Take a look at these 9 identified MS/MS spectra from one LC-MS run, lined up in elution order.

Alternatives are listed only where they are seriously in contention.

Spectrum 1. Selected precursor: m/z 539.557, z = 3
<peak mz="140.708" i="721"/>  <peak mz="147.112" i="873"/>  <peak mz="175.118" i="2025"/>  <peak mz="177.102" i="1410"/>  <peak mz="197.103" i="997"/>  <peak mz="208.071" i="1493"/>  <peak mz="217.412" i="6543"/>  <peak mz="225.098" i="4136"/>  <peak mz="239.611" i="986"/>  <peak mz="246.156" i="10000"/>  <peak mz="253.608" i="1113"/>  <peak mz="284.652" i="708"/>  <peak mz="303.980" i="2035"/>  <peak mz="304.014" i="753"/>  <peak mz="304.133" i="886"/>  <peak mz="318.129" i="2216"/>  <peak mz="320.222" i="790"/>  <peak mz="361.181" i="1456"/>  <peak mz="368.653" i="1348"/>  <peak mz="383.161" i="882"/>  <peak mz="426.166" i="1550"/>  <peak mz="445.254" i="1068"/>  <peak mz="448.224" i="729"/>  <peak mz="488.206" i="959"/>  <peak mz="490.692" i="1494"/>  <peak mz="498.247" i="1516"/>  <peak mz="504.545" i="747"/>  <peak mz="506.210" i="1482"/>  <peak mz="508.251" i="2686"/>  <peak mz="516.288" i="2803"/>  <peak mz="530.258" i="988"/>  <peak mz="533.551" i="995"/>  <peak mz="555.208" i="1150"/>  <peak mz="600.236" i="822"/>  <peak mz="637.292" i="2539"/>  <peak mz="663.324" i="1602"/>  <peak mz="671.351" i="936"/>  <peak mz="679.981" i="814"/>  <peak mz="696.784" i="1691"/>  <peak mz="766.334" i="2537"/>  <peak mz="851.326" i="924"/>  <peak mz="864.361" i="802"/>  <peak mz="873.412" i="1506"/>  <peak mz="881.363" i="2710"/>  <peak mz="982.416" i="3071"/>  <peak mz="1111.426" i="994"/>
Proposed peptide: FEEWC[Carbamidomethyl]VEMAEMR (prob. 90%)
Mods: carbamidomethylation on C5
Peak assignments: 175.118 y1, 637.292 y5, 766.334 y6, 851.326 b6, 1111.426 b8, 533.551 p-H2O+++

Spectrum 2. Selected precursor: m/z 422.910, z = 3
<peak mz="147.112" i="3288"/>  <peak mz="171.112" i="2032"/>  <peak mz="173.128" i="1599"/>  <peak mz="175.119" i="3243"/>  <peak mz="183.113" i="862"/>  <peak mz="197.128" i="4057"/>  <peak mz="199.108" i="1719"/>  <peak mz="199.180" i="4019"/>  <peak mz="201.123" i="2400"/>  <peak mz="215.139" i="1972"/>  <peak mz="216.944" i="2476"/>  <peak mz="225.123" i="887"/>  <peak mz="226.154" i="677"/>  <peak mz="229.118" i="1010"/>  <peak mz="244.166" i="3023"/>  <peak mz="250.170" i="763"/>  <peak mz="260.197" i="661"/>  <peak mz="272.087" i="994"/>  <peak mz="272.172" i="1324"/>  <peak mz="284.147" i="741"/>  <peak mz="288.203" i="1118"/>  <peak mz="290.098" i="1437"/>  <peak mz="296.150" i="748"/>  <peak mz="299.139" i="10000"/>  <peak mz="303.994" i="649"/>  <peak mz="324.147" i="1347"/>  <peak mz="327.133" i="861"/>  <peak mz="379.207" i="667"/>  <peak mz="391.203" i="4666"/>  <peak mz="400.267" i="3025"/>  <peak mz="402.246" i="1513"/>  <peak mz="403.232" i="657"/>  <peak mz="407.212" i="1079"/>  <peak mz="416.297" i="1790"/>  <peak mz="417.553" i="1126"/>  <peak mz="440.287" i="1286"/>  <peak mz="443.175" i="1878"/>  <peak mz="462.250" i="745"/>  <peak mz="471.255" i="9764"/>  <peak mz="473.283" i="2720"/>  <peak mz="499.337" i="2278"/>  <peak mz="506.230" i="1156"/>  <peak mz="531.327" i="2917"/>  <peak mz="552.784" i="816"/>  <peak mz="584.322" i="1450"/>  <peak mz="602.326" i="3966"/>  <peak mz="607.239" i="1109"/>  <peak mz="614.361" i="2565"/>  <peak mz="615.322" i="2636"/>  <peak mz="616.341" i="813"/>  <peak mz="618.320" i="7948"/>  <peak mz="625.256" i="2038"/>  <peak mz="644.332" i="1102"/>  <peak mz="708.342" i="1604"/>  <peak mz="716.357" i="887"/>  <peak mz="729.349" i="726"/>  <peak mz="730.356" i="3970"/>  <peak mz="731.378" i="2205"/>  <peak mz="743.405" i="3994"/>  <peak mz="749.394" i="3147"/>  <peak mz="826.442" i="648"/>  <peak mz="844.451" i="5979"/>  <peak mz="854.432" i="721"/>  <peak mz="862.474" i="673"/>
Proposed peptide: AAAPLQTVDRPK (prob. 90%)
Mods: none
Peak assignments: 147.112 y1, 244.166 y2, 400.267 y3, 614.361 y5, 226.154 y2-H2O, 826.442 y7-NH3

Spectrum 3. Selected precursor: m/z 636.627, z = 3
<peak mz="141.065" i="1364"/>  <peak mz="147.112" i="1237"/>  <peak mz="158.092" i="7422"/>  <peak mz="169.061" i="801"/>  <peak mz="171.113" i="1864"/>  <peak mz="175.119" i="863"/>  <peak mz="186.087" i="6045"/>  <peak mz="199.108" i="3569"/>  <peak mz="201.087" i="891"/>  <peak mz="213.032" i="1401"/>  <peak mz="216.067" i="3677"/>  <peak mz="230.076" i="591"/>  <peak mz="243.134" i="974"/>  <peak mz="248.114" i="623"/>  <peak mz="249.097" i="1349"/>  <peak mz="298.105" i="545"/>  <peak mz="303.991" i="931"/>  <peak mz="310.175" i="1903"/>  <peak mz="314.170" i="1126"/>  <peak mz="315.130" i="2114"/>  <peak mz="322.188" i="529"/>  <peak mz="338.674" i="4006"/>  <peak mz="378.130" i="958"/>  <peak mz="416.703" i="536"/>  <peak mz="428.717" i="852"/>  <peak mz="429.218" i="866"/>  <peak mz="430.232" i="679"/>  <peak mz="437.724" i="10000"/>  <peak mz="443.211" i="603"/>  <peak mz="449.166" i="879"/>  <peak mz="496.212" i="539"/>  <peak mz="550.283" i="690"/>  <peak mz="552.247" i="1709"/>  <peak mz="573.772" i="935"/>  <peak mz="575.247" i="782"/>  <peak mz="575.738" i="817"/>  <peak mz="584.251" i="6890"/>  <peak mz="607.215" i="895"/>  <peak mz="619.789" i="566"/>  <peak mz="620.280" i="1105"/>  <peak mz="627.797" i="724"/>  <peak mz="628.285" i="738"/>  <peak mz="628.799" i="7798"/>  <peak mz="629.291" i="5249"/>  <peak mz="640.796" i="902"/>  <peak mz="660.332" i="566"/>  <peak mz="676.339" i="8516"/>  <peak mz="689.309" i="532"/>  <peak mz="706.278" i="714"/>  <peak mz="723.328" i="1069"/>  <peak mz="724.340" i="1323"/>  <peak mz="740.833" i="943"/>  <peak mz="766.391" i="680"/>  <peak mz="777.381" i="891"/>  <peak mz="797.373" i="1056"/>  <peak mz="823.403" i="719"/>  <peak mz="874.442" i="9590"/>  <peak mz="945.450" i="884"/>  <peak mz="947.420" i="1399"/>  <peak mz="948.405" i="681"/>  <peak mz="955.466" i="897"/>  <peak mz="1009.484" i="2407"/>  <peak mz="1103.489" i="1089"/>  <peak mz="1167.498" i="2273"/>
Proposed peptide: NAELEAIPNSGM[Oxidation]DHTHR (prob. 90%)
Mods: oxidation on M12
Peak assignments: 175.119 y1, 550.283 y4, 1167.498 y10, 584.251 y10++, 640.796 y11++, 740.833 y13++, 797.373 y14++, 186.087 b2, 315.130 b3, 575.247 y10-H2O++, 575.738 y10-NH3++, 169.061 b2-NH3, 298.105 b3-NH3, 158.092 a2, 314.170 int. AEL, 443.211 int. AELE

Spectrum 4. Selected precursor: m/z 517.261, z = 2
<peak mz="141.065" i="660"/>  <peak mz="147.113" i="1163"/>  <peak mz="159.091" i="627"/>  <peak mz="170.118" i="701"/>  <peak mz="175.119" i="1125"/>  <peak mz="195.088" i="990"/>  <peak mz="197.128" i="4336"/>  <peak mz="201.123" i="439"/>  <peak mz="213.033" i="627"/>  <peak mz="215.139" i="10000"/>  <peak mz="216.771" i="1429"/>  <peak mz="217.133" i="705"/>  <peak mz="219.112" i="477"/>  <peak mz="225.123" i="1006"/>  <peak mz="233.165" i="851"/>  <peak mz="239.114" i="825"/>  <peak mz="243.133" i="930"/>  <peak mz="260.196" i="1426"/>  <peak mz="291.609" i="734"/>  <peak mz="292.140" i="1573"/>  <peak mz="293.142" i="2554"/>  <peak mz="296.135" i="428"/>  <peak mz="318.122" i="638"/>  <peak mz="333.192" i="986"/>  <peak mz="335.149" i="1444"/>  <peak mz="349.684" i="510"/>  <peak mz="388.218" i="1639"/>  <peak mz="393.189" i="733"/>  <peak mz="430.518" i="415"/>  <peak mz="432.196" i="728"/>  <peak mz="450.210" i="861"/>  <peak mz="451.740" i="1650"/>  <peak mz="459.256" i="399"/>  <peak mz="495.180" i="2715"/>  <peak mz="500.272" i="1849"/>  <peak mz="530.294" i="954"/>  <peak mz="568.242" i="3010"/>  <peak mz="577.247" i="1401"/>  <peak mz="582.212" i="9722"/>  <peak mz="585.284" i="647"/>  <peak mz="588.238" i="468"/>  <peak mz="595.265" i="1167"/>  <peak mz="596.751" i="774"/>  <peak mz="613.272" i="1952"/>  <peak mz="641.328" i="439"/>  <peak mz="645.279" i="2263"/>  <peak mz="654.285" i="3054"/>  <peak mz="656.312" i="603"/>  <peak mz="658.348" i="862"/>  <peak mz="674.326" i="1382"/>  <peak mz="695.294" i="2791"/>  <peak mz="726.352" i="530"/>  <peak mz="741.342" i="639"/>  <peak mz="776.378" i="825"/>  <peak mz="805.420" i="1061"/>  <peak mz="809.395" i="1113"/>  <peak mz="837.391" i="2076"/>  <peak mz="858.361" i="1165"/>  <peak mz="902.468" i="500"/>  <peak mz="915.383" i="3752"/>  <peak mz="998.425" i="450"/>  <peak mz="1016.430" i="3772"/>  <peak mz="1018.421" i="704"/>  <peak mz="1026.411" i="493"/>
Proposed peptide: MPFQAAPGSK (prob. 90%)
Mods: none
Peak assignments: 147.113 y1, 388.218 y4, 459.256 y5, 530.294 y6, 658.348 y7, 805.420 y8, 902.468 y9, 451.740 y9++, 641.328 y7-NH3
Apparently also in the isolation window: ELPGHTGYLSC[Carbamidomethyl]C[Carbamidomethyl]R/3 at m/z 517.23, with 175.119 y1, 243.133 b2, 335.149 y2, 495.180 y3, 582.212 y4, 695.294 y5, 858.361 y6, 915.383 y7, 1016.430 y8

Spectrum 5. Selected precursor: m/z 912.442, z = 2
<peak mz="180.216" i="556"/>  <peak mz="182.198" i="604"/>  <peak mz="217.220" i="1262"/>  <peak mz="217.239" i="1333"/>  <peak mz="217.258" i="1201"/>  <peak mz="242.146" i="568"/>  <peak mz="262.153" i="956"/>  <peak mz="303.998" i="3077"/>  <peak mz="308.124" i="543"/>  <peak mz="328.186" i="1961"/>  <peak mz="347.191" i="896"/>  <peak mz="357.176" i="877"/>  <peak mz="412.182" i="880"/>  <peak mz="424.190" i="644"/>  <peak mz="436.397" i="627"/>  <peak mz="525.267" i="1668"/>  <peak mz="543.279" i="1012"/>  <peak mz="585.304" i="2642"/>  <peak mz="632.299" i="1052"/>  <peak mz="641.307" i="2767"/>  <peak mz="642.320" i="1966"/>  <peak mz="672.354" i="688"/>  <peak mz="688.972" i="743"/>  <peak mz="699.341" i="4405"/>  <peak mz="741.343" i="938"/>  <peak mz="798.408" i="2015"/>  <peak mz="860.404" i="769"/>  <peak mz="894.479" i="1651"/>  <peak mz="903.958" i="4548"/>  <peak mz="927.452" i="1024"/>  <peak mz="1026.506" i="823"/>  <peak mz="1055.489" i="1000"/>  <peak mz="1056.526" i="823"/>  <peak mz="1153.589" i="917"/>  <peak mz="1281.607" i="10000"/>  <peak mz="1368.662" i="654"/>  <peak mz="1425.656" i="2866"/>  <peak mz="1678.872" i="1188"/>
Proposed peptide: VDLAGSPEQEVGGPPESR (prob. 99%)
Mods: none
Peak assignments: 262.153 y2, 585.304 y5, 642.320 y6, 699.341 y7, 798.408 y8, 927.452 y9, 1281.607 y12, 641.307 y12++, 1425.656 y14, 328.186 b3, 543.279 b6, 632.299 y12-H2O++, 525.267 b6-H2O, 357.176 int. QEV

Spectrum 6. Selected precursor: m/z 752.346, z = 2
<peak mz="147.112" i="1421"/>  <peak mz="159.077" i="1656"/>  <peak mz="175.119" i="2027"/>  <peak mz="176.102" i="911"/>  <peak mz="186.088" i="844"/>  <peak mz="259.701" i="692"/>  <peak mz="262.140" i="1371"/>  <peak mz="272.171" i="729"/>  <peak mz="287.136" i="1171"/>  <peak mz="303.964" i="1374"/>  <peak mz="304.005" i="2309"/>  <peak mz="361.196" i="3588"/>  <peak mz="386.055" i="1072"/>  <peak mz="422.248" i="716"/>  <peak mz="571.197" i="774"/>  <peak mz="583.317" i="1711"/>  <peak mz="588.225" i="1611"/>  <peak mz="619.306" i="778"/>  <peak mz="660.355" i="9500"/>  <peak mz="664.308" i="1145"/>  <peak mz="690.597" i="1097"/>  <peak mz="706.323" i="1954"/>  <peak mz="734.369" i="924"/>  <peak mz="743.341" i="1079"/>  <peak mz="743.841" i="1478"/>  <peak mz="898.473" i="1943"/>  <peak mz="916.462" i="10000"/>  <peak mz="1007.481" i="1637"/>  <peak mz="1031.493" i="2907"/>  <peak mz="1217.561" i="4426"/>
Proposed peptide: TGQGEDPLSDELDK (prob. 99%)
Mods: none
Peak assignments: 147.112 y1, 262.140 y2, 706.323 y6, 916.462 y8, 1031.493 y9, 1217.561 y11, 159.077 b2, 287.136 b3, 588.225 b6, 664.308 y12-H2O++, 571.197 b6-NH3, 743.341 p-H2O++, 743.841 p-NH3++, 186.088 int. GQ

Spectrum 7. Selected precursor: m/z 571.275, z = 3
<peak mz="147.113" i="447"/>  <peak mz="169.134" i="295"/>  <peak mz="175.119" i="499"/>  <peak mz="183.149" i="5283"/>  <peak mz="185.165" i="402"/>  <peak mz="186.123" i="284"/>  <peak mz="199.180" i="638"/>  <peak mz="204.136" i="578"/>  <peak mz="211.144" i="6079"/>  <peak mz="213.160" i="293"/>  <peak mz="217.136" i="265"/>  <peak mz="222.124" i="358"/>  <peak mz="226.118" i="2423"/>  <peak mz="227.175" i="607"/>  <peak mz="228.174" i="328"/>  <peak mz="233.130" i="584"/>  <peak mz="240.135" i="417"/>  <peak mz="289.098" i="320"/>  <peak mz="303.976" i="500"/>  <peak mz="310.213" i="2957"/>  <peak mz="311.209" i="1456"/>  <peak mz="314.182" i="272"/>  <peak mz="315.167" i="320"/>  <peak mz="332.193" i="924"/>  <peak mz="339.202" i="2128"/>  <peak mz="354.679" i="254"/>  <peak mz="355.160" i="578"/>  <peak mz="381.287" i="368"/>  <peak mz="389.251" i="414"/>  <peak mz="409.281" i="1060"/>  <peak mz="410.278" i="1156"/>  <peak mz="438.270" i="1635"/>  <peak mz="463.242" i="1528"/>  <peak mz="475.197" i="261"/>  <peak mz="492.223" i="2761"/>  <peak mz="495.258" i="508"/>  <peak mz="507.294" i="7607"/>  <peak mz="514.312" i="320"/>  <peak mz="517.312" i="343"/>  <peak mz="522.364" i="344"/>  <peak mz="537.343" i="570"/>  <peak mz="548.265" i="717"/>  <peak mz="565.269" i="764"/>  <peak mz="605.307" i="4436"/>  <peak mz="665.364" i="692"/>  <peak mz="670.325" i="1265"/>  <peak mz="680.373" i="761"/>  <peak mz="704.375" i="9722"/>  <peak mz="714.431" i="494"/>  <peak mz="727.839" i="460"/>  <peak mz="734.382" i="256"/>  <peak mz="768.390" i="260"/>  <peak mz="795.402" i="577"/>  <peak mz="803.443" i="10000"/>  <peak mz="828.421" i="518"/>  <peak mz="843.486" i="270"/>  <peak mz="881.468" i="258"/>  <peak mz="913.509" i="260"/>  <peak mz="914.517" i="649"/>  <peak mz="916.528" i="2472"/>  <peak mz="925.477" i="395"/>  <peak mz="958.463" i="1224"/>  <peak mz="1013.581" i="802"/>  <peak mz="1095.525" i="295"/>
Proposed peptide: EKDPFHYDYQTLR (prob. 90%)
Mods: none
Peak assignments: 175.119 y1, 389.251 y3, 517.312 y4, 680.373 y5, 795.402 y6, 958.463 y7, 1095.525 y8, 548.265 y8++, 670.325 y10++, 727.839 y11++, 186.123 y3-H2O++, 240.135 b2-H2O, 355.160 b3-H2O, 565.269 p-H2O+++
Apparently also in the isolation window: ESPYGLSFNK/2 at m/z 571.28, with 147.113 y1, 495.258 y4, 665.364 y6, 828.421 y7, 925.477 y8

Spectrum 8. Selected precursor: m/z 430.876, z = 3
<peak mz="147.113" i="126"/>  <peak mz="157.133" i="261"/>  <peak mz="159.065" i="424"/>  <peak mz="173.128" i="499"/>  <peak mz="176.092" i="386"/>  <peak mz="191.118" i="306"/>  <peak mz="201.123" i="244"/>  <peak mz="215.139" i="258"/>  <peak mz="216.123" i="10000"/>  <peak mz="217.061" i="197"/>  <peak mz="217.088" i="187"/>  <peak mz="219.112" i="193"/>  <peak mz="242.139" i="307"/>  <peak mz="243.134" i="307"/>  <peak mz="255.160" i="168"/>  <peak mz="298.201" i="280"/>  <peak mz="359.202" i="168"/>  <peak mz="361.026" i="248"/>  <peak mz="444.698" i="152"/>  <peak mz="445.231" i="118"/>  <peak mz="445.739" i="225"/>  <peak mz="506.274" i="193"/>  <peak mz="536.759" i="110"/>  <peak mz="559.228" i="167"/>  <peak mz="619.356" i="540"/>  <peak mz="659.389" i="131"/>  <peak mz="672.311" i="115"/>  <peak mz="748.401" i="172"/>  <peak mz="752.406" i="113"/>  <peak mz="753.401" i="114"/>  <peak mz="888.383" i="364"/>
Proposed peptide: ASPTSDIESVER (prob. 90%)
Mods: none
Peak assignments: 559.228 b6, 672.311 b7, 888.383 b9

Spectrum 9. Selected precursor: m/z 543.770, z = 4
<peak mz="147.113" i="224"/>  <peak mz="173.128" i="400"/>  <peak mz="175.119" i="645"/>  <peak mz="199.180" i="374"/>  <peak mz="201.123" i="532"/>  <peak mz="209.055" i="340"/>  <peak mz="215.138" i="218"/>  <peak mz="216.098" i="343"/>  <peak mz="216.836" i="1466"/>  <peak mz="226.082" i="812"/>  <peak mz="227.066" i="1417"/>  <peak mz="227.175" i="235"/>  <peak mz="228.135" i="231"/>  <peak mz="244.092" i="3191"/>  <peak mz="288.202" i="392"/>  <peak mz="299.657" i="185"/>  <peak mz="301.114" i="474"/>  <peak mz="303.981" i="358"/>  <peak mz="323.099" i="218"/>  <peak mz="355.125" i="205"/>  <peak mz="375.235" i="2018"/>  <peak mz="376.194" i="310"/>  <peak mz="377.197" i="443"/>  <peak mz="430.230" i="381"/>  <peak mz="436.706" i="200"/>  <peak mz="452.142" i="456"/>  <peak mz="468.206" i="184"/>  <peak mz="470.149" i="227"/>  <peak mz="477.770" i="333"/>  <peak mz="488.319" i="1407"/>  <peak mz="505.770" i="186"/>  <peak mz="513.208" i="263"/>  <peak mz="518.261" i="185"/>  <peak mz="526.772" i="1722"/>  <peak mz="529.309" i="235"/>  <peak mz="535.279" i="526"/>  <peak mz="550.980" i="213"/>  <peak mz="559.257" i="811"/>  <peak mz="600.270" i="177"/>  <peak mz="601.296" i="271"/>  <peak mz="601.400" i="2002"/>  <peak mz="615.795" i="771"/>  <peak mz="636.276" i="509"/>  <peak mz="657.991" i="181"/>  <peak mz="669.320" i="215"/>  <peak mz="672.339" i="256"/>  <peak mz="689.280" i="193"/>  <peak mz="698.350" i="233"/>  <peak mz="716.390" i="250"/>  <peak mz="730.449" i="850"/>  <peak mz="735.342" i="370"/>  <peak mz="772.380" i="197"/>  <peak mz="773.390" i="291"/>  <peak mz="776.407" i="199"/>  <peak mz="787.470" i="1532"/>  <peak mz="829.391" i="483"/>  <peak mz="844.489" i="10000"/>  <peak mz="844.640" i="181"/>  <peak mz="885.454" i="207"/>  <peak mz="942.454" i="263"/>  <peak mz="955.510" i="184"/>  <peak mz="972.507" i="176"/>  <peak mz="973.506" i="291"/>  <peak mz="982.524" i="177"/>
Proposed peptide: SLERDPMLLSGTHVMEGSGR (prob. 90%)
Mods: none
Peak assignments: 175.119 y1, 376.194 y4, 636.276 y6, 735.342 y7, 436.706 y8++, 559.257 y11++, 615.795 y12++, 672.339 y13++, 657.991 y18+++, 201.123 b2, 601.296 b5, 698.350 b6, 829.391 b7, 942.454 b8, 173.128 a2

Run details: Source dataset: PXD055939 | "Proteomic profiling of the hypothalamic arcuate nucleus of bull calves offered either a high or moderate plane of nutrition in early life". Species of origin: Bos taurus. Experimental condition: material: hypothalamic arcuate nucleus. The digestion used trypsin. Peptides were fragmented with HCD and the spectra were recorded on Q Exactive HF.